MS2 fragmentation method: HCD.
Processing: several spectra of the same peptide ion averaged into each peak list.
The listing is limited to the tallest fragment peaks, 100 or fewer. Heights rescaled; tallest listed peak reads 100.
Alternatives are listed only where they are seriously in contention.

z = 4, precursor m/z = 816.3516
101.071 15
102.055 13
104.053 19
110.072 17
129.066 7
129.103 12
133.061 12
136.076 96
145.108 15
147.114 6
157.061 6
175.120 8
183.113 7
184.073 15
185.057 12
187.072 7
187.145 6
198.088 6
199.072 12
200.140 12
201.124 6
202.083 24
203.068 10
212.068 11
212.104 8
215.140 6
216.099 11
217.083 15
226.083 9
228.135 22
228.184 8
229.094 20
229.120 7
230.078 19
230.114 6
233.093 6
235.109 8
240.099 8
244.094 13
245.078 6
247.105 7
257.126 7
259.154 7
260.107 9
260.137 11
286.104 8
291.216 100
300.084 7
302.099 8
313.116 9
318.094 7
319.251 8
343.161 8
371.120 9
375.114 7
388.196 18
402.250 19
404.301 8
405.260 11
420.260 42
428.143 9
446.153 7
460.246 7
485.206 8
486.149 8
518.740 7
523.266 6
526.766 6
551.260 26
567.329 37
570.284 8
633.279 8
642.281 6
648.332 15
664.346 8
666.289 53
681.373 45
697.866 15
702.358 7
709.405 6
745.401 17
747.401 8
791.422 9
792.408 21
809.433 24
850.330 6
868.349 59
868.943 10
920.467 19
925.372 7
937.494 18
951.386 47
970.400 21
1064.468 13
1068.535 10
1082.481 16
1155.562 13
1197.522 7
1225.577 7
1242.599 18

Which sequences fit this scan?
(itraq4)-DQYDSDTLNSEGSDDAYSSMQQNFEK(itraq4) 0.99

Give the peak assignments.
101.071 immonium Q | 102.055 immonium E | 104.053 immonium M | 136.076 immonium Y | 145.108 intact tag | 184.073 int. NS-18 | 185.057 int. DS-18 | 187.072 int. EG | 187.145 int. TL-28 | 199.072 int. DT-18 | 200.140 int. LN-28 | 202.083 int. NS | 203.068 int. DS | 215.140 int. TL | 217.083 int. DT | 228.135 int. LN | 235.109 int. AY | 257.126 int. QQ | 260.107 int. MQ | 260.137 b1 | 291.216 y1 | 300.084 int. DSD-18 | 302.099 int. DDA | 318.094 int. DSD | 375.114 int. GSDD | 388.196 b2 | 402.250 y2-18 | 420.260 y2 | 460.246 y6-18^2 | 523.266 a3 | 551.260 b3 | 567.329 y3 | 664.346 y4-17 | 666.289 b4 | 681.373 y4 | 791.422 y5-18 | 792.408 y5-17 | 809.433 y5 | 868.349 b6 | 920.467 y6-17 | 937.494 y6 | 951.386 b7-18 | 1064.468 b8-18 | 1068.535 y7 | 1082.481 b8 | 1155.562 y8 | 1225.577 y9-17 | 1242.599 y9

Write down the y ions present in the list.
y1, y2, y3, y4, y5, y6, y7, y8 and y9.